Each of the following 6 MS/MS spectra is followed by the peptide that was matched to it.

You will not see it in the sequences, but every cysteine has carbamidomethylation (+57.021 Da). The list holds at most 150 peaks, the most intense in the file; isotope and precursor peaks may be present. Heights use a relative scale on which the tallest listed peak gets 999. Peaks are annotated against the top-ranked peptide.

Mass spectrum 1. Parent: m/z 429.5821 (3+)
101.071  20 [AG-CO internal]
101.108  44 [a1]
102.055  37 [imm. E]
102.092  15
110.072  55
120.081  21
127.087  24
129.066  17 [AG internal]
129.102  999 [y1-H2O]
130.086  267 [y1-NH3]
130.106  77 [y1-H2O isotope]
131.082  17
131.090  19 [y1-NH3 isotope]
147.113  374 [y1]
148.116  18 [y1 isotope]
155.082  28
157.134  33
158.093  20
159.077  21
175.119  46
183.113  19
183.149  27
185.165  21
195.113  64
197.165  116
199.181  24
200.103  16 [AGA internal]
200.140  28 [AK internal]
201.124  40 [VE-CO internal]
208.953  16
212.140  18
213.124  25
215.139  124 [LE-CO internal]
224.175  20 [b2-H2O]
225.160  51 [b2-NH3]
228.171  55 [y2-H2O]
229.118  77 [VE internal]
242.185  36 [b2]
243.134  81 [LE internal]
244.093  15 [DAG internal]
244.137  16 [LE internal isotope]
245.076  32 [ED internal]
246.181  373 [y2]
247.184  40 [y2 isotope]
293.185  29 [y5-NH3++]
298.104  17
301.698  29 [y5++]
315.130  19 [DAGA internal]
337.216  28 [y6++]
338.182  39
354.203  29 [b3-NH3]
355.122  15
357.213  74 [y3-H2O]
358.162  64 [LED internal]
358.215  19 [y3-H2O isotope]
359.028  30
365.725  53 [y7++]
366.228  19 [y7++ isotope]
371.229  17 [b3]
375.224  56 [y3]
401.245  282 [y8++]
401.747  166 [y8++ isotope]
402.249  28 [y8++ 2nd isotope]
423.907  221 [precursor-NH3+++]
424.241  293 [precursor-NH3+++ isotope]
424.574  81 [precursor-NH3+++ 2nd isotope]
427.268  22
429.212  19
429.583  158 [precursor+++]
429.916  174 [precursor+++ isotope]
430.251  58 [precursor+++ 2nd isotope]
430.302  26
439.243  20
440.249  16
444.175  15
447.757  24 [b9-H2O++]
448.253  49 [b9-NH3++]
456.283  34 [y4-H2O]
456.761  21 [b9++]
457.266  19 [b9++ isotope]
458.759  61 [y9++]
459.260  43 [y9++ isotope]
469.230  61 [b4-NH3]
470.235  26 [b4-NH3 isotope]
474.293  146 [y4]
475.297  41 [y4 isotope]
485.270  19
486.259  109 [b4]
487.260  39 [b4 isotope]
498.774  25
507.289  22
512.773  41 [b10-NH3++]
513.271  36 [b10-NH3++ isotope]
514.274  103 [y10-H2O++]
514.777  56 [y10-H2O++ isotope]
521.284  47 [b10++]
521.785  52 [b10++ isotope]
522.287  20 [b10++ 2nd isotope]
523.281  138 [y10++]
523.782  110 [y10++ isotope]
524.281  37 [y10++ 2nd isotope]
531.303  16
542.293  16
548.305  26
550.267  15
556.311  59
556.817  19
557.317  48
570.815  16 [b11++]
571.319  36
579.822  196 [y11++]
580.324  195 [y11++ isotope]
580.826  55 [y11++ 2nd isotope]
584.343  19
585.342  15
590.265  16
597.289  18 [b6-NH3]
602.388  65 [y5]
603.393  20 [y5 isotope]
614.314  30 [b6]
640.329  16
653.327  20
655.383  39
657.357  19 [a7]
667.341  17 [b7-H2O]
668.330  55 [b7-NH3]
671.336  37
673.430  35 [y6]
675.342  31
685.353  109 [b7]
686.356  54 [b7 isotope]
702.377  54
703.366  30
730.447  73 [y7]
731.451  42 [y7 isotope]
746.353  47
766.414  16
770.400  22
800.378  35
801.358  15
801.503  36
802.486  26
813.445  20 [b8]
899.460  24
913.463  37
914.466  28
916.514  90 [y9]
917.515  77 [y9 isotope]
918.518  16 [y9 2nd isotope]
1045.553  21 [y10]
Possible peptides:
* KLEDAGAKVEVK	0.99
Calculated mass: 1285.7242 Da
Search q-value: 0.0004
Protein: Large ribosomal subunit protein bL12 (rplL, Q2SU18)
Organism: Burkholderia thailandensis
Observed mass: 1285.724 Da
Stretches of unproven order: none

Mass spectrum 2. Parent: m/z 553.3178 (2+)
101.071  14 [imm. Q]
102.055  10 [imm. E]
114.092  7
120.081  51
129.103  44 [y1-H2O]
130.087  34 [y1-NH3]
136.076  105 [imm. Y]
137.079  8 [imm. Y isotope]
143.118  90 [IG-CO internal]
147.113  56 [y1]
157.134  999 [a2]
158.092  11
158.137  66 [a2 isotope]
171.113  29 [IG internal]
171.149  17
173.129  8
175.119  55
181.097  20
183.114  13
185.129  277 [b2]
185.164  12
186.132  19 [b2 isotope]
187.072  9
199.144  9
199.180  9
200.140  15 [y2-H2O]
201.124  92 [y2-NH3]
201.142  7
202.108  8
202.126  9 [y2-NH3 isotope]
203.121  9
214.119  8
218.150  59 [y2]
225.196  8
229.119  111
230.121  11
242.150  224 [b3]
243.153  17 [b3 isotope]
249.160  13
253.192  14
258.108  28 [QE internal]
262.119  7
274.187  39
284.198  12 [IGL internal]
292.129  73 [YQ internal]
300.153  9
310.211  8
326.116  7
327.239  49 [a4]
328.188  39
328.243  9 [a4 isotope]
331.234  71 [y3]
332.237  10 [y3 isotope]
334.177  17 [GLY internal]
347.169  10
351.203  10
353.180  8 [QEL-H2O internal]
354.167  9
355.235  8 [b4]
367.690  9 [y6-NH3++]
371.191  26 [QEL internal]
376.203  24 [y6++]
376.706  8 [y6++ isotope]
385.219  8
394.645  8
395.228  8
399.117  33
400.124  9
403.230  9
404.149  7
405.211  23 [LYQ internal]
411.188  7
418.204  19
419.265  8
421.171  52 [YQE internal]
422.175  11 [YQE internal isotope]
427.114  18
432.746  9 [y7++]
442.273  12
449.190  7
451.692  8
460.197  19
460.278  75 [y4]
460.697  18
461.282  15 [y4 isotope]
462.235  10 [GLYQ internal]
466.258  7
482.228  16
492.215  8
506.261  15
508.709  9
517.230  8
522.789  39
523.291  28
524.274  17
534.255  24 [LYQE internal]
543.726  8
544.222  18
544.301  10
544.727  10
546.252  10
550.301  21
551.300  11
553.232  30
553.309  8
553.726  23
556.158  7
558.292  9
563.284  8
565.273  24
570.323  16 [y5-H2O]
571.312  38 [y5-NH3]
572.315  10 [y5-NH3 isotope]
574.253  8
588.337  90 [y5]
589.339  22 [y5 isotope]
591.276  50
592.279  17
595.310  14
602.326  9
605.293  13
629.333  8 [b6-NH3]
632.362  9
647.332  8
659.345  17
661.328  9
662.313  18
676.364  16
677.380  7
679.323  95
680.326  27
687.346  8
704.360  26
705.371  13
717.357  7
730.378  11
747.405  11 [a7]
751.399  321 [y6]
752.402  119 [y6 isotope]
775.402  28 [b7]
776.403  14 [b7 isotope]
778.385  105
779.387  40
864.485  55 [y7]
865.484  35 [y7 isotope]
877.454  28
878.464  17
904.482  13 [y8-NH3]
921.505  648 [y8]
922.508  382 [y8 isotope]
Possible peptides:
* AIGLYQELAK	0.99
Calculated mass: 1104.6179 Da
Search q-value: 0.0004
Protein: Tetratricopeptide repeat family protein (C7S16_4035, A0AAW9D1Q8)
Organism: Burkholderia thailandensis
Observed mass: 1104.621 Da
Stretches of unproven order: A1-I2

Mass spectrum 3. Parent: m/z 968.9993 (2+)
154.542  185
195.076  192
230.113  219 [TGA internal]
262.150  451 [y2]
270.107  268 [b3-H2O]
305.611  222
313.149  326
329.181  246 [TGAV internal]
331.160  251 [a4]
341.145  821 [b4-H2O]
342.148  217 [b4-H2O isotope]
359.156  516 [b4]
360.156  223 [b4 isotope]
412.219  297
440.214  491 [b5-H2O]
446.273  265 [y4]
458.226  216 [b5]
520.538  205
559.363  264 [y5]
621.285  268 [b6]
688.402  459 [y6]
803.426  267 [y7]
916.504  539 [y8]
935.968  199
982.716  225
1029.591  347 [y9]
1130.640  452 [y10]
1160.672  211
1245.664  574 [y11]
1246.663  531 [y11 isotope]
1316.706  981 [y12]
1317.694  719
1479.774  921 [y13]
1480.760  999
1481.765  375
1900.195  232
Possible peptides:
* ETGAVYADTLLDELAISR	0.99
Calculated mass: 1935.9789 Da
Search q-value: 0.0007
Protein: Uncharacterized protein (C7S16_5403, A0AAW9CQA7)
Organism: Burkholderia thailandensis
Observed mass: 1935.984 Da
Stretches of unproven order: E1-A4, A15-I16, S17-R18

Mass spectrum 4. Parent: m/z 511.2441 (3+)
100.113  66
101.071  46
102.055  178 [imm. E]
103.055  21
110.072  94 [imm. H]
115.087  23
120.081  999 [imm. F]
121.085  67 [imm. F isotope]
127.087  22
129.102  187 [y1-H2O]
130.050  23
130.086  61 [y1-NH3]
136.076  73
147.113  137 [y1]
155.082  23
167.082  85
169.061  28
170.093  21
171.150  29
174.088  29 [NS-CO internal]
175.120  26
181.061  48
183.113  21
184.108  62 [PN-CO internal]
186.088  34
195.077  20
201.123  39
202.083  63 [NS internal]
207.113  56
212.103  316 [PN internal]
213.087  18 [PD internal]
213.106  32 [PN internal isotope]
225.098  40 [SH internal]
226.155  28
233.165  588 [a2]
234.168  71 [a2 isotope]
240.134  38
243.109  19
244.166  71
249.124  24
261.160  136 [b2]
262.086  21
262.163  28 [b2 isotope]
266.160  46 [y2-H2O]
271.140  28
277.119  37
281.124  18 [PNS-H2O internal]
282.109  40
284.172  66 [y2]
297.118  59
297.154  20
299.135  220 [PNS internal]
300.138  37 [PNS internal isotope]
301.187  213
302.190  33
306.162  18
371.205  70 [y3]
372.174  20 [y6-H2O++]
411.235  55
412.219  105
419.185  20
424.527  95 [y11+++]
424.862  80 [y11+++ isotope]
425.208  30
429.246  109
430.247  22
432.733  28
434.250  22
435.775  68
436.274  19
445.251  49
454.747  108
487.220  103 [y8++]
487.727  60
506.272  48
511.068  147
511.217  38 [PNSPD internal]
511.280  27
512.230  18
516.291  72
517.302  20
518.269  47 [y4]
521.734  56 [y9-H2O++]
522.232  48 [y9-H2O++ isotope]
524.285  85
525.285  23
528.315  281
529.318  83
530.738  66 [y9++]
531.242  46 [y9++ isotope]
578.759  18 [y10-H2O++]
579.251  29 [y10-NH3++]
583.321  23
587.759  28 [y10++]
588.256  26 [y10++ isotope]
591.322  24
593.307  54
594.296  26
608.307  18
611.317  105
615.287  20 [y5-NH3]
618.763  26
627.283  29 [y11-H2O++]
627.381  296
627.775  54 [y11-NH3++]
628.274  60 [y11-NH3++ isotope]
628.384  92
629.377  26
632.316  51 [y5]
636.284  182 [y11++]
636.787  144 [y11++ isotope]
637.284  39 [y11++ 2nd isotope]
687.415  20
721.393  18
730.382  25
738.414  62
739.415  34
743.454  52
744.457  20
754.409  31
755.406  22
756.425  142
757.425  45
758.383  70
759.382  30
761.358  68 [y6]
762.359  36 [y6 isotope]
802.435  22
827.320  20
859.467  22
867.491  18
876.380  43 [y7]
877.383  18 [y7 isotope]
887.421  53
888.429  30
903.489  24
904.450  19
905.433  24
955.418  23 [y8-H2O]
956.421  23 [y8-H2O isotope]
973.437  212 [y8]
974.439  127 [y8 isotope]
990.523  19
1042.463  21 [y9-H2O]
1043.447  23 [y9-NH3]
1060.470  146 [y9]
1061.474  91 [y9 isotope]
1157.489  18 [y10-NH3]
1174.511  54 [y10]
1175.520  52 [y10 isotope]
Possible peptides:
* IFPNSPDENFSHK	0.99
Calculated mass: 1530.7103 Da
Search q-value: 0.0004
Protein: Large ribosomal subunit protein uL4 (rplD, Q2SU28)
Organism: Burkholderia thailandensis
Observed mass: 1530.710 Da
Stretches of unproven order: I1-F2

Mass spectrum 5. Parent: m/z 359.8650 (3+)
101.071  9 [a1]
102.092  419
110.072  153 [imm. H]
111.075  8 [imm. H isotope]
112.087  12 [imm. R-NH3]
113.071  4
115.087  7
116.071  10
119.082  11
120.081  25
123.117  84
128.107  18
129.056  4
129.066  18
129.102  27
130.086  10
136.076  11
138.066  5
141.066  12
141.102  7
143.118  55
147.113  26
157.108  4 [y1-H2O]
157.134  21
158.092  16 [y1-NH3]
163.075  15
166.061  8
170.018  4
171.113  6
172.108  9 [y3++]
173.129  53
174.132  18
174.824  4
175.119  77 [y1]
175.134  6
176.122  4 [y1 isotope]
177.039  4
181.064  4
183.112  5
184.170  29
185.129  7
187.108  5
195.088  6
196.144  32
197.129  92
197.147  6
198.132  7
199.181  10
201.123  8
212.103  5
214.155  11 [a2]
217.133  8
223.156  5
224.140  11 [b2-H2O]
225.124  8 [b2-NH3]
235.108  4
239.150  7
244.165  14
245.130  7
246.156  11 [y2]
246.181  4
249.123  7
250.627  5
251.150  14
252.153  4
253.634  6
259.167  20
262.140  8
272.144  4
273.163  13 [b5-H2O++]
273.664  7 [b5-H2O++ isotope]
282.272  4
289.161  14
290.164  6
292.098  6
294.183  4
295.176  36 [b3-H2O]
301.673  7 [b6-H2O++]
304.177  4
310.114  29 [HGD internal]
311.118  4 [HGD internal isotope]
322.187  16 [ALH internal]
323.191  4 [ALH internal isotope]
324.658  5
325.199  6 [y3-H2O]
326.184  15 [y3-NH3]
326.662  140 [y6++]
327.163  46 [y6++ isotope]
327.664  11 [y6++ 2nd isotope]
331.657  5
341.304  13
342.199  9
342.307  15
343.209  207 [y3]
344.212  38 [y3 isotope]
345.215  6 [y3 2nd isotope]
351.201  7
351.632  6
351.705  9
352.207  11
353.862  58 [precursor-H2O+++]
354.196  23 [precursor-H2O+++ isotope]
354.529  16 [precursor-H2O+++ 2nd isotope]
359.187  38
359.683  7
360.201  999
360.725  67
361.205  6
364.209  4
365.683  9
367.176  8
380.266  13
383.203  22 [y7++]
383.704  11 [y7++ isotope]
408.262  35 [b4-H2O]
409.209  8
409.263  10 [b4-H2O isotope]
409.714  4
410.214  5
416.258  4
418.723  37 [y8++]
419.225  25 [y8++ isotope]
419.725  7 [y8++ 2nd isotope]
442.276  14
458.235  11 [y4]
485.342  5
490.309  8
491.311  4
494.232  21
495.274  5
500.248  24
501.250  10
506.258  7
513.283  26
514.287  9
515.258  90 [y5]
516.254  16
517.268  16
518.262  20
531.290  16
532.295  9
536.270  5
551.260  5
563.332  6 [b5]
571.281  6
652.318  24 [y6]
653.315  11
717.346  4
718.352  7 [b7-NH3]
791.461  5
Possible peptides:
* QLALHGDPAR	0.99
Calculated mass: 1076.5727 Da
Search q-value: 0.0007
Protein: Cytochrome c family protein (C7S16_2857, A0AAW9D3J6)
Organism: Burkholderia thailandensis
Observed mass: 1076.573 Da
Stretches of unproven order: Q1-L2

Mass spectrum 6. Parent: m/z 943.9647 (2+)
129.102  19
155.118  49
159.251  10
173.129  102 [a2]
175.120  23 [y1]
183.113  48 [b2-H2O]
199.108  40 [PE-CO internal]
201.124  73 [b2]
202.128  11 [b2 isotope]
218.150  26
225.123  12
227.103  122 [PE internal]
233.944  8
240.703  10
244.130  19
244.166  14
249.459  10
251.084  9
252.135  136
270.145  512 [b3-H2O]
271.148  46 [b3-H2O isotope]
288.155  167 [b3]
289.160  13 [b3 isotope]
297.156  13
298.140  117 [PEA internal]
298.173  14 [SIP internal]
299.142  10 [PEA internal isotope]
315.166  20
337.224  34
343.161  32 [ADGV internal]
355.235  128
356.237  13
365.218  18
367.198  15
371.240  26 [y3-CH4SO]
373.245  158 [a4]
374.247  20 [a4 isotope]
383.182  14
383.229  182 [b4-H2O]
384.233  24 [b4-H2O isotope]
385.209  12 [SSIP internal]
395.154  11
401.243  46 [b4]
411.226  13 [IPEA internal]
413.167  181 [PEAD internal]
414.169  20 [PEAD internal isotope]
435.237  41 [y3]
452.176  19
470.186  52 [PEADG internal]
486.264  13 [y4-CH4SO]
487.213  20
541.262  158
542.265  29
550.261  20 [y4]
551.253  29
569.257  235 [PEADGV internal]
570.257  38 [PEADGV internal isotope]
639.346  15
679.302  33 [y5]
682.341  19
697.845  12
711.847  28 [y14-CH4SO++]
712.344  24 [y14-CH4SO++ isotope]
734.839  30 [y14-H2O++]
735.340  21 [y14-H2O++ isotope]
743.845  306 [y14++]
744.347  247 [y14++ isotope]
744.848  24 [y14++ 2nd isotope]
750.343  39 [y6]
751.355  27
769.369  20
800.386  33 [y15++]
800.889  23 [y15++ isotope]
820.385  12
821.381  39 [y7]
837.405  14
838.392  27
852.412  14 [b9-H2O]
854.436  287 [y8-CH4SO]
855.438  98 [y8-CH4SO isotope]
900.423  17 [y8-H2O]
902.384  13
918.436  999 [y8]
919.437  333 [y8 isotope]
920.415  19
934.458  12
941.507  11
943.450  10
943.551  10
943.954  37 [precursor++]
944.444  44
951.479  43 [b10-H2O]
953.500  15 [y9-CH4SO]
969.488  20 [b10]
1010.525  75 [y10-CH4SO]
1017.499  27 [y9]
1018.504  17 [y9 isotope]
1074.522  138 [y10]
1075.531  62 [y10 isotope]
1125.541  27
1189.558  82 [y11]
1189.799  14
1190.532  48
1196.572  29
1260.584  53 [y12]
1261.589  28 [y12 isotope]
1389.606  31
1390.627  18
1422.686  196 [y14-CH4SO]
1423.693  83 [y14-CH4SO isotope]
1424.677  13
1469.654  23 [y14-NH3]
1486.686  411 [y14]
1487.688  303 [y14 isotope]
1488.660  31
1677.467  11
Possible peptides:
* LSSIPEADGVPAAEDM[Oxidation]IR	0.99
Calculated mass: 1885.9091 Da
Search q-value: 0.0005
Protein: Ferritin-like domain protein (C7S16_2050, A0AAW9D2T5)
Organism: Burkholderia thailandensis
Observed mass: 1885.915 Da
Stretches of unproven order: L1-S2, P5-E6, M16-I17

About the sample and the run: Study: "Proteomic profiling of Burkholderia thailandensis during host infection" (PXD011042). Species listed for the study: Homo sapiens and Burkholderia thailandensis. Enzyme used for proteolysis: trypsin. For these measurements the instrument was Q Exactive.